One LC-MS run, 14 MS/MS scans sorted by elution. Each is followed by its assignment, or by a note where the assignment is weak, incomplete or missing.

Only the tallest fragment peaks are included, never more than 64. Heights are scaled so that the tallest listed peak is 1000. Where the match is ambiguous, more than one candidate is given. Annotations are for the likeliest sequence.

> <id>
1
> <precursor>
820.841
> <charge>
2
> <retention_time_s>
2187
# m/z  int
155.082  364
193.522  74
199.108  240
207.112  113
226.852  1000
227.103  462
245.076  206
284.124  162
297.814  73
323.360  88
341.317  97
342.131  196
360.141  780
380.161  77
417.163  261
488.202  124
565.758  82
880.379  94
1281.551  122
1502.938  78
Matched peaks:
| m/z | ion |
|---|---|
| 360.14 | y3 |
| 227.10 | int(PE) |
| 155.08 | int(GP) |
| 417.16 | y4 |
| 199.11 | int(PE-CO) |
| 245.08 | y2-H2O |
| 342.13 | y3-H2O |
| 284.12 | int(GPE) |
| 488.20 | y5 |
| 1281.55 | b13 |
| 207.11 | a2 |
| 880.38 | b8 |
Call: SFKMADEAGSEAGPED (90%)
Modifications: none | Specificity: one end was not made by the enzyme

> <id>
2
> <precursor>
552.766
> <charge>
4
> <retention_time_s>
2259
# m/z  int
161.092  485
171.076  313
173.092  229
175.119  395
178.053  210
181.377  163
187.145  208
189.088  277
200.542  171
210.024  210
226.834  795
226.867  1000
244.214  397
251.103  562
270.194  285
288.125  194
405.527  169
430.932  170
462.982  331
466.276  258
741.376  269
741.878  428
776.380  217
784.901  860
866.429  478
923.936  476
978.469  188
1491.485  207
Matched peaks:
| m/z | ion |
|---|---|
| 784.90 | y13++ |
| 251.10 | int(YS) |
| 161.09 | a2 |
| 866.43 | y14++ |
| 923.94 | y15++ |
| 741.88 | y12++ isotope |
| 175.12 | y1 |
| 171.08 | b2-H2O |
| 189.09 | b2 |
| 741.38 | y12++ |
| 466.28 | y3 |
| 173.09 | int(TA) |
| 776.38 | y13-NH3++ |
| 978.47 | y8 |
Call: TSTADYSTFRVGPENDKYR with an M+1 precursor (90%)
Modifications: none

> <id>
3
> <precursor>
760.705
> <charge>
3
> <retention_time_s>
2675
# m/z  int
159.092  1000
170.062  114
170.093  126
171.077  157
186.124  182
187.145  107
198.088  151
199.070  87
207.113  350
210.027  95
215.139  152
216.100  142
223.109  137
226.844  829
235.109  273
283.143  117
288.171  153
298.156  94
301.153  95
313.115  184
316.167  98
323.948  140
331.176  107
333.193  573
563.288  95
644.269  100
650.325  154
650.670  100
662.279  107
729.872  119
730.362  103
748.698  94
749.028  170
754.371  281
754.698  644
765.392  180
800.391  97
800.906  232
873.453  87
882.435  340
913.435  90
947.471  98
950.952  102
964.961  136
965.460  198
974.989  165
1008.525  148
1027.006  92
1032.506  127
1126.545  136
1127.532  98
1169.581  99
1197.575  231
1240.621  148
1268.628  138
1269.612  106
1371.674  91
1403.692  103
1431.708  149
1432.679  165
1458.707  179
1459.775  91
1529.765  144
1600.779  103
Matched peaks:
| m/z | ion |
|---|---|
| 159.09 | imm W |
| 754.70 | p-NH3+++ |
| 333.19 | y2 |
| 207.11 | int(YA-CO) |
| 882.44 | y15++ |
| 754.37 | p-H2O+++ |
| 235.11 | int(YA) |
| 800.91 | y14++ |
| 965.46 | b18-NH3++ |
| 313.12 | b3-H2O |
| 186.12 | int(GK) |
| 765.39 | y13++ |
| 1458.71 | y12 |
| 974.99 | y17++ |
| 650.33 | y5 |
| 215.14 | int(LT) |
| 198.09 | b2-H2O |
| 1008.53 | y8 |
| 1529.77 | y13 |
| 216.10 | b2 |
| 223.11 | y3-NH3++ |
| 964.96 | b18-H2O++ |
| 1032.51 | y18++ |
| 729.87 | y12++ |
| 662.28 | b6-NH3 |
| 187.15 | int(LT-CO) |
| 1600.78 | y14 |
| 316.17 | y2-NH3 |
| 301.15 | int(N(+0.98)GK) |
| 563.29 | y4 |
| 1371.67 | y11 |
| 199.07 | b2-NH3 |
Call: QSN(+0.98)GKYAASSYLTRTSTEWK with an M+1 precursor (90%)
Modifications: deamidation on N3

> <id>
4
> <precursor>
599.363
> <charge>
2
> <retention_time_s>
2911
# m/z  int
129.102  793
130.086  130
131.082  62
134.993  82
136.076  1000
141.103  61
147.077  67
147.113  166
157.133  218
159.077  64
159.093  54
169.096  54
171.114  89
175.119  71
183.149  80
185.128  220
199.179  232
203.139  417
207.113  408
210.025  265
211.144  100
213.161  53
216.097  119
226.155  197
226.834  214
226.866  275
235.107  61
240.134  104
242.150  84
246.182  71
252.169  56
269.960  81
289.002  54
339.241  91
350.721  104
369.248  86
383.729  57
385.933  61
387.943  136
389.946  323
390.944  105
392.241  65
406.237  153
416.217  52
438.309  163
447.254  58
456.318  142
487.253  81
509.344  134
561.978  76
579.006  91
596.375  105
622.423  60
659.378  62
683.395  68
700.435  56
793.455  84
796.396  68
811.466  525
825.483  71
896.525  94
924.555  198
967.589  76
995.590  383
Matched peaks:
| m/z | ion |
|---|---|
| 811.47 | b8 |
| 203.14 | y2 |
| 995.59 | b10 |
| 185.13 | y2-H2O |
| 924.56 | b9 |
| 226.16 | b2 |
| 438.31 | b4 |
| 406.24 | b8++ |
| 509.34 | b5 |
| 596.38 | b6 |
| 339.24 | b3 |
| 369.25 | y4-H2O |
| 793.46 | b8-H2O |
| 967.59 | a10 |
| 416.22 | int(SSQL) |
Call: PKLVASSQLALA (99%)
Modifications: none | Specificity: one end was not made by the enzyme

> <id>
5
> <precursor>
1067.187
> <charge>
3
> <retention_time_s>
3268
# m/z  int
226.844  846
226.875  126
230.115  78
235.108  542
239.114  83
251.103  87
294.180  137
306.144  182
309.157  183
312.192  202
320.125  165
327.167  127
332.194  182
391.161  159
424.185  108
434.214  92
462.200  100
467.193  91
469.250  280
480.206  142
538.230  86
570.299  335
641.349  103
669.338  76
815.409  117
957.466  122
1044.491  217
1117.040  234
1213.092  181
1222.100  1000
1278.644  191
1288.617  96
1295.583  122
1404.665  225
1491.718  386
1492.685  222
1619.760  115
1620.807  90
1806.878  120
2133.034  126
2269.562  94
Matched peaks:
| m/z | ion |
|---|---|
| 1222.10 | y22++ |
| 235.11 | b2 |
| 570.30 | y5 |
| 469.25 | y4 |
| 1117.04 | y20++ |
| 1404.67 | y13 |
| 1044.49 | y9 |
| 312.19 | int(PLT) |
| 1278.64 | y23++ |
| 309.16 | int(PTQ-H2O) |
| 332.19 | y3 |
| 306.14 | b3 |
| 1213.09 | y22-H2O++ |
| 480.21 | b5 |
| 294.18 | int(PLT-H2O) |
| 327.17 | int(PTQ) |
| 957.47 | y8 |
| 1619.76 | y15 |
| 462.20 | b5-H2O |
| 251.10 | int(SY) |
| 239.11 | int(TH) |
| 230.12 | int(TQ) |
Call: YAASSYLPLTPTQWKSSSSVSC(+57.02)QVTHQGK with an M+1 precursor (90%)
Modifications: carbamidomethylation on C22

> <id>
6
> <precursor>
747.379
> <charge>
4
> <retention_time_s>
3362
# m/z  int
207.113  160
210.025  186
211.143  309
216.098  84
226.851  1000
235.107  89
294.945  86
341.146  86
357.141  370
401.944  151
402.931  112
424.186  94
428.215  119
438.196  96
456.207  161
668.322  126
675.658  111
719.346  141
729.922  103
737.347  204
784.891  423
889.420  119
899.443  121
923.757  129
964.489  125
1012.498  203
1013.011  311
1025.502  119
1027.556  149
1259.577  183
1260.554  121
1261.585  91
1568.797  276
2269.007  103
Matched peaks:
| m/z | ion |
|---|---|
| 784.89 | y14++ |
| 357.14 | int(PSGD) |
| 1568.80 | y14 |
| 737.35 | b7 |
| 1012.50 | y19++ |
| 1259.58 | y11 |
| 456.21 | int(PSGDV) |
| 719.35 | b7-H2O |
| 899.44 | y8 |
Call: YTASSQVLLPSGDVPLVC(+57.02)TVNHSN(+0.98)GNKK (35%) / YTASSQVLLPSGDVPLVC(+57.02)TVN(+0.98)HSNGNKK (10%) / YTASSQVLLPSGDVPLVC(+57.02)TVNHSNGN(+0.98)KK (10%)
These differ only in where the modification sits.

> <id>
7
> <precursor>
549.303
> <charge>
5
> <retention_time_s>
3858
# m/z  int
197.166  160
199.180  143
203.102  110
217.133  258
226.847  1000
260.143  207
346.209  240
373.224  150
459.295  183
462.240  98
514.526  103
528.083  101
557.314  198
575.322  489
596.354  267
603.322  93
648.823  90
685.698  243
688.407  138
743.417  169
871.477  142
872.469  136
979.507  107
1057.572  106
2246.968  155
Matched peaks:
| m/z | ion |
|---|---|
| 575.32 | b5 |
| 596.35 | y6 |
| 685.70 | y19+++ |
| 346.21 | y4 |
| 260.14 | int(MK) |
| 557.31 | b5-H2O |
| 459.30 | y5 |
| 743.42 | y7 |
| 373.22 | int(MKI) |
| 871.48 | y8 |
| 688.41 | b6 |
| 872.47 | b16++ |
| 203.10 | b2 |
| 979.51 | y18++ |
| 462.24 | b4 |
Call: TTMKIIPFN(+0.98)RIAIGEGQQFHLGAAK (60%) / TTMKIIPFNRIAIGEGQQFHLGAAK with an M+1 precursor (10%) / TTMKIIPFNRIAIGEGQ(+0.98)QFHLGAAK (5%)

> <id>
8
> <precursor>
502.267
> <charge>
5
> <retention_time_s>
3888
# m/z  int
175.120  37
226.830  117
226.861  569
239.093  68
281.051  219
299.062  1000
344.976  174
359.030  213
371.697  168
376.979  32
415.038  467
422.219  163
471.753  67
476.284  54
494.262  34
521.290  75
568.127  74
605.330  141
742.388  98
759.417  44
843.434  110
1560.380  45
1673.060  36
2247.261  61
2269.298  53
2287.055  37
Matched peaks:
| m/z | ion |
|---|---|
| 371.70 | y6++ |
| 422.22 | y7++ |
| 605.33 | y5 |
| 843.43 | y7 |
| 742.39 | y6 |
| 521.29 | y9++ |
| 471.75 | y8++ |
| 476.28 | y4 |
| 175.12 | y1 |
Call: KMMEEIVKYEALVVTHESTIR with an M+1 precursor (90%)
Modifications: none

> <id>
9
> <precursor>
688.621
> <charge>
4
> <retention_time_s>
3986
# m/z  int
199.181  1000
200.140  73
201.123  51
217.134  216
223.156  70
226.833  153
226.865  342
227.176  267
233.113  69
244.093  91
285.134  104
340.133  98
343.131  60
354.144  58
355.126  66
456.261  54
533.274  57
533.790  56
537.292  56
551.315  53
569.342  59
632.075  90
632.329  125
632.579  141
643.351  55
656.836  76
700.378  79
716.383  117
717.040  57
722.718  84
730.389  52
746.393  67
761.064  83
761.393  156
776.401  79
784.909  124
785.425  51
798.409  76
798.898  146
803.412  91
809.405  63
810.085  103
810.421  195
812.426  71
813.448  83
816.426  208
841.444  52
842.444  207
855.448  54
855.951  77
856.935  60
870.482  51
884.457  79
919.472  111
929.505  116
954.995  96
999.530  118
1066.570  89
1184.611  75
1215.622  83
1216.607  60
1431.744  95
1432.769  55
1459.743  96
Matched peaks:
| m/z | ion |
|---|---|
| 199.18 | a2 |
| 227.18 | b2 |
| 816.43 | y9 |
| 842.44 | y24+++ |
| 810.42 | y23+++ isotope |
| 761.39 | b14-NH3++ |
| 929.51 | y10 |
| 810.09 | y23+++ |
| 244.09 | int(GEG) |
| 1066.57 | y11 |
| 722.72 | y21+++ |
| 761.06 | y22+++ |
| 700.38 | int(PFN(+0.98)RIA) |
| 798.41 | y9-H2O |
| 233.11 | y2 |
| 856.94 | y17++ |
| 533.79 | y11++ |
| 456.26 | int(N(+0.98)RIA) |
Call: IIPFN(+0.98)RIAIGEGQQFHLGAAKQAGDV (60%) / IIPFNRIAIGEGQQFHLGAAKQAGDV with an M+1 precursor (15%)
The extra dalton could be deamidation or an isotope peak.

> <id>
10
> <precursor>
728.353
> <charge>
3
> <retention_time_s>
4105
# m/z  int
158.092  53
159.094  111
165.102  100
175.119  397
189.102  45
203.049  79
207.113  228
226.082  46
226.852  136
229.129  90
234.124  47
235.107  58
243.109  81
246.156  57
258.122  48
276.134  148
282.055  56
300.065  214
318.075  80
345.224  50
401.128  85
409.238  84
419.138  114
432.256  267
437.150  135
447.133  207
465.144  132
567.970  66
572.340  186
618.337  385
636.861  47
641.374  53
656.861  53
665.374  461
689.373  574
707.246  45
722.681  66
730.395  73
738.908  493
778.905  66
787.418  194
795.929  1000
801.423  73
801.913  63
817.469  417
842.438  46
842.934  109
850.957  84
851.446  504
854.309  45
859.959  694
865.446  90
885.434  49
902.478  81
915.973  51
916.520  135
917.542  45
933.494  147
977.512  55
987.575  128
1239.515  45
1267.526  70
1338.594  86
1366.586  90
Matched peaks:
| m/z | ion |
|---|---|
| 795.93 | y14++ |
| 859.96 | y15++ |
| 689.37 | y6 |
| 851.45 | y15-NH3++ |
| 738.91 | y13++ |
| 665.37 | y12++ |
| 817.47 | y7 |
| 175.12 | y1 |
| 618.34 | y5 |
| 432.26 | y4 |
| 207.11 | int(SF-CO) |
| 300.07 | b3-H2O |
| 447.13 | b4-H2O |
| 787.42 | y14-NH3++ |
| 572.34 | y10++ |
| 276.13 | int(FQ) |
| 933.49 | y16++ |
| 437.15 | a4 |
| 465.14 | b4 |
| 987.58 | y9 |
| 159.09 | imm W |
| 1366.59 | b12 |
| 229.13 | y2-NH3 |
| 1338.59 | a12 |
| 409.24 | y7++ |
| 850.96 | y15-H2O++ |
| 243.11 | int(QN) |
| 318.08 | b3 |
| 203.05 | a2 |
| 730.40 | y13-NH3++ |
| 1267.53 | b11 |
| 722.68 | p-NH3+++ |
| 235.11 | int(SF) |
| 246.16 | y2 |
| 656.86 | y12-NH3++ |
| 158.09 | y1-NH3 |
| 345.22 | y3 |
| 258.12 | int(AW) |
| 636.86 | y11++ |
| 854.31 | b7 |
| 1239.52 | a11 |
| 707.25 | b6 |
Call: C(+39.99)SSFQNFGERAVKAWSVAR (70%)

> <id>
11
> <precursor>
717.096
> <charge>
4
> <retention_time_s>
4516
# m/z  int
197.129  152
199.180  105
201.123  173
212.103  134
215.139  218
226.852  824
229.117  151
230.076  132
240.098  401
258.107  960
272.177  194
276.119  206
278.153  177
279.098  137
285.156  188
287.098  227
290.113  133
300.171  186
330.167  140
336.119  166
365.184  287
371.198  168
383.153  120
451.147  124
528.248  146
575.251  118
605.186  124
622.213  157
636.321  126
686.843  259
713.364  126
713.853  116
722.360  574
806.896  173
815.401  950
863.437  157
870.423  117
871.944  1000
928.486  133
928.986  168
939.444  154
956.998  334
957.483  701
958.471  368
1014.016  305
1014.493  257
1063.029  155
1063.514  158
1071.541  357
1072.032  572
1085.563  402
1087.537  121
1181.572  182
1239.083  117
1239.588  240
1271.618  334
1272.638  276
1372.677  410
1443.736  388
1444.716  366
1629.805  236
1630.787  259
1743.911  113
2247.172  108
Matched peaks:
| m/z | ion |
|---|---|
| 871.94 | y13++ |
| 258.11 | b3-H2O |
| 815.40 | y12++ |
| 722.36 | y11++ |
| 1372.68 | y10 |
| 1085.56 | y8 |
| 1443.74 | y11 |
| 1071.54 | y17++ |
| 1271.62 | y9 |
| 957.00 | y15++ |
| 1014.02 | y16++ |
| 365.18 | y3 |
| 686.84 | y10++ |
| 1239.59 | y20++ isotope |
| 1629.81 | y12 |
| 287.10 | int(DNG) |
| 215.14 | int(TL) |
| 276.12 | b3 |
| 272.18 | int(IW-CO) |
| 285.16 | int(NGI) |
| 300.17 | int(IW) |
| 1181.57 | y19++ |
| 278.15 | y2 |
| 201.12 | int(LN(+0.98)-CO) |
| 806.90 | y12-NH3++ |
| 371.20 | b4-H2O |
| 928.99 | y14++ isotope |
| 336.12 | int(N(+0.98)GY) |
| 863.44 | y13-NH3++ |
| 1063.03 | y17-NH3++ |
| 939.44 | y7-H2O |
| 197.13 | int(TL-H2O) |
| 229.12 | int(LN(+0.98)) |
| 528.25 | y4 |
| 330.17 | int(TLN(+0.98)) |
| 279.10 | int(YD) |
| 928.49 | y14++ |
| 230.08 | int(DN) |
| 636.32 | y9++ |
| 713.36 | y11-H2O++ |
| 451.15 | int(N(+0.98)GYD) |
| 1239.08 | y20++ |
| 870.42 | y6 |
| 713.85 | y11-NH3++ |
Call: SSTLN(+0.98)GYDNGIIWATWKSRWYSMK (85%)
Modifications: deamidation on N5

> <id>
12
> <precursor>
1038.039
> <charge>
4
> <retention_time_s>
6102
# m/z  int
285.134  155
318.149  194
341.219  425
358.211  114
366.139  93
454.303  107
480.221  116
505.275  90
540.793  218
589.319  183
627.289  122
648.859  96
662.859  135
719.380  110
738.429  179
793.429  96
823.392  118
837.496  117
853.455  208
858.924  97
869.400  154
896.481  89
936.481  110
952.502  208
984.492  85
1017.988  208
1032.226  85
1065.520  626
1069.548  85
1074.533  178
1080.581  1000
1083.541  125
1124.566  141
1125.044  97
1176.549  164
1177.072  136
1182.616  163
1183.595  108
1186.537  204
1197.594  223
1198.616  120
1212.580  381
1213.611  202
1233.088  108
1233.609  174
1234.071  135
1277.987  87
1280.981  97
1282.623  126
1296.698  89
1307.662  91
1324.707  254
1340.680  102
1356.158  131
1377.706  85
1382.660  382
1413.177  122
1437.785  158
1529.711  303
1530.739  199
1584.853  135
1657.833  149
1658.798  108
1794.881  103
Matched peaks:
| m/z | ion |
|---|---|
| 1080.58 | b9 |
| 341.22 | b3 |
| 1382.66 | y12 |
| 1529.71 | y13 |
| 1324.71 | b11 |
| 540.79 | b9++ |
| 1186.54 | y10 |
| 318.15 | y3 |
| 589.32 | b10++ |
| 738.43 | b6 |
| 1176.55 | y19++ |
| 1437.79 | b12 |
| 285.13 | int(FH) |
| 1657.83 | y14 |
| 1584.85 | b13 |
| 662.86 | b11++ |
| 1356.16 | y22++ |
| 1282.62 | y21++ |
| 837.50 | b7 |
| 480.22 | int(HVDQ) |
| 358.21 | int(PFL) |
| 1233.09 | y20++ |
| 454.30 | b4 |
| 1794.88 | y15 |
| 1307.66 | y32+++ |
| 1296.70 | a11 |
Call: NLLIFHVDQPFLFVLWDQQHKFPVFMGRVYDPMA with an M+1 precursor (99%)
Modifications: none

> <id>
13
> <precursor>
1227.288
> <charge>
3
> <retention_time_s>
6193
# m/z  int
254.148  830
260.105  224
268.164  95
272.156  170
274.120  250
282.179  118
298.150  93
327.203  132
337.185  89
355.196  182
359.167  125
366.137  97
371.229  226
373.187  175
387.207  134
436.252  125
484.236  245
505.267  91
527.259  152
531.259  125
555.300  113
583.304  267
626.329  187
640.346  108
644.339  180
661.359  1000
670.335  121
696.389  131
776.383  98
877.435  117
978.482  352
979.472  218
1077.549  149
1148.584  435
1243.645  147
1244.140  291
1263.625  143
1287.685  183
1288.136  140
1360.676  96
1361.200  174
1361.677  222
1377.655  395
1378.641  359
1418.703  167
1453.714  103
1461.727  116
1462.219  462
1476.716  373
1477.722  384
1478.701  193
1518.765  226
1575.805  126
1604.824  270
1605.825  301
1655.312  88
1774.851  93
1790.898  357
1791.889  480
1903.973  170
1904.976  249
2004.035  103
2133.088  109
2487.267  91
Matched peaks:
| m/z | ion |
|---|---|
| 661.36 | y6 |
| 254.15 | b3-H2O |
| 1791.89 | y16 |
| 1462.22 | y27++ |
| 1148.58 | y11 |
| 1377.66 | b13 |
| 1477.72 | y14 |
| 1378.64 | y13 |
| 978.48 | y9 |
| 1605.83 | y15 |
| 1244.14 | y23++ |
| 583.30 | int(PSGLEV) |
| 274.12 | int(C(+57.02)L) |
| 1904.98 | y17 |
| 484.24 | int(PSGLE) |
| 1518.77 | y28++ |
| 371.23 | b4 |
| 260.11 | int(VC(+57.02)) |
| 626.33 | b6-H2O |
| 355.20 | int(PSGL) |
| 644.34 | b6 |
| 373.19 | int(VC(+57.02)L) |
| 1361.20 | y25++ |
| 272.16 | b3 |
| 1418.70 | y26++ |
| 1077.55 | y10 |
| 1263.63 | y12 |
| 387.21 | int(C(+57.02)LI) |
| 531.26 | b5 |
| 877.44 | y8 |
| 2133.09 | y19 |
| 2004.04 | y18 |
| 1453.71 | y27-NH3++ |
| 776.38 | y7 |
| 1774.85 | y16-NH3 |
| 505.27 | y4 |
| 2487.27 | y23 |
| 1655.31 | y30++ |
Call: ATVVC(+57.02)LISDFSPSGLEVIWKVN(+0.98)DAVTTDGVQTTR (85%)
Modifications: carbamidomethylation on C5 and deamidation on N22

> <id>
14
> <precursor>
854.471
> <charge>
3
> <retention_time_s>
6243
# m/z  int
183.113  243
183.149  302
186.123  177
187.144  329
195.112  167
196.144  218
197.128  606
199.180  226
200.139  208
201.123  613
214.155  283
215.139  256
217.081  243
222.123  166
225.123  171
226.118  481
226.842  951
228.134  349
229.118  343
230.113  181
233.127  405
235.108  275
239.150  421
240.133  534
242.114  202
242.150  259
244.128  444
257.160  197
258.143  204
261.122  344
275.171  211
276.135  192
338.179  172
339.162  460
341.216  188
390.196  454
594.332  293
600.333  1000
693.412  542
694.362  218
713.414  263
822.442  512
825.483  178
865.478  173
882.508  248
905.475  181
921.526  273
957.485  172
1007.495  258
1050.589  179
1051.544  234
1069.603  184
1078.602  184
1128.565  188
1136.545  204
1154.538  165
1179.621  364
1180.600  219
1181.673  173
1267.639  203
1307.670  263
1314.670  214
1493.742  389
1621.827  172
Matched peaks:
| m/z | ion |
|---|---|
| 600.33 | y6 |
| 201.12 | y2-NH3 |
| 390.20 | y4 |
| 713.41 | y7 |
| 275.17 | y3 |
| 200.14 | y2-H2O |
| 1136.55 | b11-H2O |
| 258.14 | y3-NH3 |
| 1267.64 | b12 |
| 257.16 | y3-H2O |
| 1181.67 | y11 |
| 1154.54 | b11 |
Call: VGFTLTSADDFILLNLQIPLN(+0.98)GAK (75%)

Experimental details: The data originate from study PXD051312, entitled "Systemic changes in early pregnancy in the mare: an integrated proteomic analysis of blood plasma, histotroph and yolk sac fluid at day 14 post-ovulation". The sample was sourced from Equus caballus. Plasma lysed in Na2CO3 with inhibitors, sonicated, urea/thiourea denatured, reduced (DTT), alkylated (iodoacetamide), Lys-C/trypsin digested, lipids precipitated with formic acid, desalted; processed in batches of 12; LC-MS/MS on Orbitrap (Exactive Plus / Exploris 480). Experimental condition: health: non-pregnant; time: day 14 post-ovulation. Proteins were digested with trypsin. How were the ions fragmented? By HCD.